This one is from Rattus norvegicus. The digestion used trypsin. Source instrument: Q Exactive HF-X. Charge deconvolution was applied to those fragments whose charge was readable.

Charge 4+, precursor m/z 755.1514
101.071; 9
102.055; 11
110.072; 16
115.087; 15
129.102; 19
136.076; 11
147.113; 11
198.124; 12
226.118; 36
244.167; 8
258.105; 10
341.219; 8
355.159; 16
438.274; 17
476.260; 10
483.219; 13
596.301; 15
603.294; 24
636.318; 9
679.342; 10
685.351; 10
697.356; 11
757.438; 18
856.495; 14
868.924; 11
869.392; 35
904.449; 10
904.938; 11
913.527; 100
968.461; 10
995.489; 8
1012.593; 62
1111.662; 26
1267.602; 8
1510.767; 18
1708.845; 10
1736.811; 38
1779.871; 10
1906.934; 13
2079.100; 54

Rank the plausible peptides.
PQEQLTLEPYERDHAVVVGVYRPPPK, probability 99%

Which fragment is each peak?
{"101.071": "imm Q", "102.055": "imm E", "110.072": "imm H", "129.102": "y(1)-H2O", "136.076": "imm Y", "147.113": "y(1)", "198.124": "a(2)", "226.118": "b(2)", "244.167": "y(2)", "341.219": "y(3)", "355.159": "b(3)", "438.274": "y(4)", "476.260": "internal-GVYR", "483.219": "b(4)", "596.301": "b(5)", "603.294": "b(15)(3+)", "636.318": "b(16)(3+)", "679.342": "b(6)-H2O", "697.356": "b(6)", "757.438": "y(6)", "856.495": "y(7)", "868.924": "b(14)(2+)", "904.449": "b(15)(2+)", "913.527": "y(8)", "1012.593": "y(9)", "1111.662": "y(10)", "1736.811": "b(14)", "1906.934": "b(16)", "2079.100": "y(18)"}